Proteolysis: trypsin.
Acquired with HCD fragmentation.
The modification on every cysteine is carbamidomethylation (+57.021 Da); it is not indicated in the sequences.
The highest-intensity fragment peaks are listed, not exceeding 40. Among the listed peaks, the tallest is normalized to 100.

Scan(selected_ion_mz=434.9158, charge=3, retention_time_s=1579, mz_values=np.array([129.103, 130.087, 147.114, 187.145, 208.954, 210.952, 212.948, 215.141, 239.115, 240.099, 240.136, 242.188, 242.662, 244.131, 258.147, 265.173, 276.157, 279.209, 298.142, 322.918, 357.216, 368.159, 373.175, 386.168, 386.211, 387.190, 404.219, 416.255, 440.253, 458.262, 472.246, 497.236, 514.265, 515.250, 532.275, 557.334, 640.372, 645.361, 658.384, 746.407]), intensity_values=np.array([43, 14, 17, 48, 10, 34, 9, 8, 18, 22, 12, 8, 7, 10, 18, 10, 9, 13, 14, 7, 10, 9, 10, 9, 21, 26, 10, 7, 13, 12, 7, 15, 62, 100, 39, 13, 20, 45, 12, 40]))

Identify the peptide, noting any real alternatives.
LKN[+0.9840]TVTIQQEK (99%)

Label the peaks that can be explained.
m/z 147.114: y1
m/z 276.157: y2
m/z 404.219: y3
m/z 532.275: y4
m/z 645.361: y5
m/z 746.407: y6
m/z 242.188: b2
m/z 357.216: b3
m/z 458.262: b4
m/z 557.334: b5
m/z 658.384: b6
m/z 129.103: y1-H2O
m/z 130.087: y1-NH3
m/z 258.147: y2-H2O
m/z 386.211: y3-H2O
m/z 387.190: y3-NH3
m/z 514.265: y4-H2O
m/z 515.250: y4-NH3
m/z 440.253: b4-H2O
m/z 640.372: b6-H2O
m/z 187.145: internal TI-CO
m/z 215.141: internal TI
m/z 244.131: internal KN[+0.9840]
m/z 368.159: internal QQE-H2O
m/z 386.168: internal QQE

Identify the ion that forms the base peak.
The signal at m/z 515.250 corresponds to y4-NH3, namely the last 4 residues (QQEK), charge 1+ after loss of ammonia.

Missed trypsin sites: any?
The peptide has 1, after K2.

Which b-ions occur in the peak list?
b2, b3, b4, b5 and b6.